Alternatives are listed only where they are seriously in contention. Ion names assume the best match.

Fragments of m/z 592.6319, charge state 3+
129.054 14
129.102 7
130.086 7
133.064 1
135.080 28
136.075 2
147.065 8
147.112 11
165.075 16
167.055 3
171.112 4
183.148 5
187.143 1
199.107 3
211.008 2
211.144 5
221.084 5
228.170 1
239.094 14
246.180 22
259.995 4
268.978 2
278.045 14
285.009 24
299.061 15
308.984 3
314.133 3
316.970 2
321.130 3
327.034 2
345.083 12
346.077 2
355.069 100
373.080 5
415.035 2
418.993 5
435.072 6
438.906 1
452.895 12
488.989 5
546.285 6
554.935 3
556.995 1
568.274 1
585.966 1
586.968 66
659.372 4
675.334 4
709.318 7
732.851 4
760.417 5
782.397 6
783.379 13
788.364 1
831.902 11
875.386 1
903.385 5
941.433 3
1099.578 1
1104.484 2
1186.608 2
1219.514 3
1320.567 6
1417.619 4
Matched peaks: nothing assigned
ID: unidentified

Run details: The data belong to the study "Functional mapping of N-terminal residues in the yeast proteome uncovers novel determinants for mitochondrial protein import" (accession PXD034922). The sample originates from Saccharomyces cerevisiae. The sample: strain: BY4741; material: cells; genotype: MAK3-protein A tagged; treatment: bait Mak3p (NatC); extract: IgG affinity purification of translating ribosomes (sel-TRAP). The digestion used trypsin. Run on Q Exactive, fragmented with HCD.